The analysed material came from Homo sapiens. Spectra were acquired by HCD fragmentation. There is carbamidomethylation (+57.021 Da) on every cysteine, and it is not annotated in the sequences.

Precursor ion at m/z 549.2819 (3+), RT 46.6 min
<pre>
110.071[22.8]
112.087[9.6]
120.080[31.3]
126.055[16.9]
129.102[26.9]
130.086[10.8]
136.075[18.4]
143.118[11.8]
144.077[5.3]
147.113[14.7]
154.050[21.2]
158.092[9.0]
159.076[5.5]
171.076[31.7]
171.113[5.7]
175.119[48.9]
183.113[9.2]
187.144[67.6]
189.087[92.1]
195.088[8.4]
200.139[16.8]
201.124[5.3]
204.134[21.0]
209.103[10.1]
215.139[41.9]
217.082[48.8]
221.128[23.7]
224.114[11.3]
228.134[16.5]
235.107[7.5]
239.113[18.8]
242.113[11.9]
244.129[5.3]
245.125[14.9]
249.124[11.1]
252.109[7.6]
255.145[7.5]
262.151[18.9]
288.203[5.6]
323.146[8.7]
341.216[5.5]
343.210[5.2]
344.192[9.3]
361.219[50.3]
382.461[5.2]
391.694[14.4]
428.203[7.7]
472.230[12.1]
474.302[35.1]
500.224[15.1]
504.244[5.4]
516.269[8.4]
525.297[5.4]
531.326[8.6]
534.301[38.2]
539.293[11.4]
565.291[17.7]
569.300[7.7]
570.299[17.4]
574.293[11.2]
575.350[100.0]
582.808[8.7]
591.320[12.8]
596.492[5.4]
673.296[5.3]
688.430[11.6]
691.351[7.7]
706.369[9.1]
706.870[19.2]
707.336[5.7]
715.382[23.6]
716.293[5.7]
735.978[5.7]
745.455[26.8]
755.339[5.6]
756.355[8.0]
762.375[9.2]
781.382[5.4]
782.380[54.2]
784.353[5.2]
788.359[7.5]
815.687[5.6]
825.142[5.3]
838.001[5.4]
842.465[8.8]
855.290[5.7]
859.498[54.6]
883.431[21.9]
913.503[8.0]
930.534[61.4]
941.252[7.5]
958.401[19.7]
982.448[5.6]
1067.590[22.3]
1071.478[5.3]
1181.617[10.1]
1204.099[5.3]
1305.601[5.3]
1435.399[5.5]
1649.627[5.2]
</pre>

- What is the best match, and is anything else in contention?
  SETFNHANGLTLVSR
ID confidence: confident

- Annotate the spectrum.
  110.071 -> immonium H, 112.087 -> immonium R-NH3, 120.080 -> immonium F, 143.118 -> int(GL-CO), 158.092 -> y(1)-NH3, 171.113 -> int(GL), 175.119 -> y(1), 187.144 -> int(LT-CO), 189.087 -> a(2), 209.103 -> int(HA), 215.139 -> int(LT), 217.082 -> b(2), 221.128 -> int(TF-CO), 224.114 -> int(NH-CO), 245.125 -> y(2)-NH3, 249.124 -> int(TF), 252.109 -> int(NH), 262.151 -> y(2), 323.146 -> int(NHA), 343.210 -> y(3)-H2O, 344.192 -> y(3)-NH3, 361.219 -> y(3), 474.302 -> y(4), 500.224 -> int(TFNH), 525.297 -> y(10)-H2O++, 534.301 -> y(10)++, 575.350 -> y(5), 582.808 -> y(11)-NH3++, 591.320 -> y(11)++, 688.430 -> y(6), 706.369 -> y(13)-H2O++, 706.870 -> y(13)-NH3++, 715.382 -> y(13)++, 716.293 -> b(6), 745.455 -> y(7), 842.465 -> y(8)-NH3, 859.498 -> y(8), 913.503 -> y(9)-NH3, 930.534 -> y(9), 958.401 -> b(9), 1067.590 -> y(10), 1071.478 -> b(10)

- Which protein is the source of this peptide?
  Serine/threonine-protein phosphatase 2A catalytic subunit alpha isoform (PPP2CA, P67775), residues 225 to 239; it is shared, with other genes numbering 1.